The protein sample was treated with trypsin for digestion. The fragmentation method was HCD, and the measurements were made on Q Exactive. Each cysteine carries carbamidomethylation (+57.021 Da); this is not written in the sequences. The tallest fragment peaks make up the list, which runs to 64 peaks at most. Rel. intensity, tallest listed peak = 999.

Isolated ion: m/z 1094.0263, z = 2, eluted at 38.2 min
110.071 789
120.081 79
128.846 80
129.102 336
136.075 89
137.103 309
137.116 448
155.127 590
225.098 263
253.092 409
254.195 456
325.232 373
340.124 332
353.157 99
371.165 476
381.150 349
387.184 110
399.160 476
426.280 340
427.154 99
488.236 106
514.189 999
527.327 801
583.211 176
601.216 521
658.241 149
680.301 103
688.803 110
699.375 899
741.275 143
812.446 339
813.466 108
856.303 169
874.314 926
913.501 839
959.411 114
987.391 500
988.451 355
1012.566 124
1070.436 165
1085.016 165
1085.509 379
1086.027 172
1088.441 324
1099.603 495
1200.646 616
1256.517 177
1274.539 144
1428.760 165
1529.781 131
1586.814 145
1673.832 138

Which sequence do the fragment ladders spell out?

Converting the precursor at m/z 1094.0263 (2+) to neutral mass gives 2186.038 Da.

The y series is read from the C-terminus and starts from water plus a proton (19.018):
y1 155.127: +136.109 = K(+8.01)
y2 254.195: +99.068 = V
y3 325.232: +71.037 = A
y4 426.280: +101.048 = T
y5 527.327: +101.047 = T
y7 699.375: +172.048 = a mass that would fit D + G
y8 812.446: +113.071 = L/I
y9 913.501: +101.055 = T
y10 1012.566: +99.065 = V
y11 1099.603: +87.037 = S
y12 1200.646: +101.043 = T
y14 1428.760: +228.114 = a mass that would fit D + L/I, or E + V
y16 1586.814: +158.054 = a mass that would fit A + S, or G + T
Taking the last y ion from MH+ leaves 600.23 = a gap, left open

b-ion ladder, read starting at the N-terminus, from a single proton (1.007):
b? 399.160: +398.153 = a gap, left open
b? 514.189: +115.029 = D
b? 601.216: +87.027 = S
b? 658.241: +57.025 = G
b? 874.314: +216.073 = a mass that would fit D + T, or E + S
b? 987.391: +113.077 = L/I
b? 1088.441: +101.050 = T
b? 1274.539: +186.098 = a mass that would fit W, or S + V

Joining the ladders at b 658.241 and y 1428.760: 101.05 = T
Joining the ladders at b 874.314 and y 1428.760: 115.02 = D

These steps get as far as <398.153>DSGTDLTSVTL<172.048>TTAVK[+8.0142], leaving the gaps open. Leu and Ile weigh the same, so both are written L.

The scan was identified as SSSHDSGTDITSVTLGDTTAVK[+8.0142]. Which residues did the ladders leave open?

- SSSH: calculated 398.155, observed 398.153
- GD: calculated 172.048, observed 172.048
The peptide's calculated mass is 2186.043 Da.

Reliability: firm
Peaks accounted for: 110.071 is Imm-H; 137.116 is y1-H2O; 155.127 is y1; 225.098 is internal-SH; 253.092 is internal-HD; 254.195 is y2; 325.232 is y3; 340.124 is internal-SHD; 371.165 is a4; 381.150 is b4-H2O; 387.184 is internal-GTDI; 399.160 is b4; 426.280 is y4; 427.154 is internal-SSHD; 514.189 is b5; 527.327 is y5; 583.211 is b6-H2O; 601.216 is b6; 658.241 is b7; 699.375 is y7; 741.275 is b8-H2O; 812.446 is y8; 856.303 is b9-H2O; 874.314 is b9; 913.501 is y9; 987.391 is b10; 1012.566 is y10; 1070.436 is b11-H2O; 1085.016 is parent-H2O^2; 1085.509 is parent-NH3^2; 1088.441 is b11; 1099.603 is y11; 1200.646 is y12; 1256.517 is b13-H2O; 1274.539 is b13; 1428.760 is y14; 1586.814 is y16